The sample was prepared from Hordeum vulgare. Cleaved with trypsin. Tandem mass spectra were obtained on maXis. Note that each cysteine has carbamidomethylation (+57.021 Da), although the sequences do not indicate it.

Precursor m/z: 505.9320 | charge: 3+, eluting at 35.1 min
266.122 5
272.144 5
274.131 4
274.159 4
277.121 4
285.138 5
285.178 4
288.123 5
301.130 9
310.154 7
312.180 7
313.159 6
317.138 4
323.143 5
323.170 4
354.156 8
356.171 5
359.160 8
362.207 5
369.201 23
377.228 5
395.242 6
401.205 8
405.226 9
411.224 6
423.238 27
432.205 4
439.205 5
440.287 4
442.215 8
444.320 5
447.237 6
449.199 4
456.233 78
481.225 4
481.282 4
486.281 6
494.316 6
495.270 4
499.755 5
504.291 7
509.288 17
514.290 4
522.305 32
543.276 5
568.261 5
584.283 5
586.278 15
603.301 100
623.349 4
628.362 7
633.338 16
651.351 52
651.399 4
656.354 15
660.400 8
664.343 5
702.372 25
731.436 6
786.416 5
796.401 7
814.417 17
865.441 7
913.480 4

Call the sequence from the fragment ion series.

The precursor sits at m/z 505.9320 with charge 3+, so the neutral mass is 1514.774 Da.

Here is the y series, read from the C-terminus and starting from water plus a proton (19.018):
y2 312.180: +293.162 = a gap (could be H + R, in either order)
y3 369.201: +57.021 = G
y4 456.233: +87.032 = S
y5 603.301: +147.068 = F
y6 702.372: +99.071 = V
y7 865.441: +163.069 = Y
Subtracting the last y ion from MH+: 650.34 = a gap that this step does not resolve

In the b series, reading runs from the N-terminus and begins at a proton (1.007):
b 310.154: +309.147 = a gap that this step does not resolve
b 423.238: +113.084 = L/I
b 522.305: +99.067 = V
b 651.351: +129.046 = E
b 814.417: +163.066 = Y
b 913.480: +99.063 = V

Result: [309.147 Da]LVEYVFSG[293.162 Da], incomplete where a mass is shown. Each L may be isoleucine.

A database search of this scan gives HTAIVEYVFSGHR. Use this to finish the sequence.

HTA accounts for the 309.147 gap (calc. 309.144).
HR accounts for the 293.162 gap (calc. 293.160).
Total: 1514.763 Da calculated, 1514.774 Da from the precursor.

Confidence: secure
Explained peaks: b3 = 310.15, y2 = 312.18, y3 = 369.20, a4 = 395.24, b4-H2O = 405.23, b4 = 423.24, y4-NH3 = 439.21, y4 = 456.23, b5-H2O = 504.29, b5 = 522.31, y5-NH3 = 586.28, y5 = 603.30, b6-H2O = 633.34, b6 = 651.35, y6 = 702.37, a7 = 786.42, b7-H2O = 796.40, b7 = 814.42, y7 = 865.44, b8 = 913.48